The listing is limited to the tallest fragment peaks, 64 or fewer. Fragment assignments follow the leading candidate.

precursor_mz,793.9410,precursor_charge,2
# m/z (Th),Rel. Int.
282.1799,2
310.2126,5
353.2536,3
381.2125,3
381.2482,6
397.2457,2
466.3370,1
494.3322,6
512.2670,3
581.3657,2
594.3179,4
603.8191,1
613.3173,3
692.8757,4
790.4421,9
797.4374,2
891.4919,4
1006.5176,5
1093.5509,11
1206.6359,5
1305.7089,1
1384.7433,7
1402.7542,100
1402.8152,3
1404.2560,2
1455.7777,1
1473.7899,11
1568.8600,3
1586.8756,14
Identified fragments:
- b3, 282.18
- int. PVI, 310.21
- a4, 353.25
- y3, 381.21
- b4, 381.25
- int. PVIS, 397.25
- a5, 466.34
- b5, 494.33
- int. PVISD, 512.27
- b6, 581.37
- y5, 594.32
- y11(2+), 603.82
- int. PVISDT, 613.32
- y13-H2O(2+), 692.88
- y7, 790.44
- b8, 797.44
- y8, 891.49
- y9, 1006.52
- y10, 1093.55
- y11, 1206.64
- y12, 1305.71
- y13-H2O, 1384.74
- y13, 1402.75
- y14-H2O, 1455.78
- y14, 1473.79
- precursor, 1586.88
Peptide matches: {"IAPVISDTPVNVSFK": 0.99}
Modified residues: none
Error: -2.6 ppm
Matched intensity: 97%
Cleavages seen: 10 of 14
Taxon: Akkermansia muciniphila
Precursor neutral mass: 1585.867 Da

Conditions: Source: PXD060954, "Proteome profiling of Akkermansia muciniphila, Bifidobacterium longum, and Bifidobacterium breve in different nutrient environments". Sample origin: Akkermansia muciniphila ATCC BAA-835. Sample conditions: strain: ATCC BAA-835; treatment: monoculture; medium: BHI base medium; material: cell pellet; time: 24 h. Enzyme used for proteolysis: trypsin. Acquired on timsTOF Pro.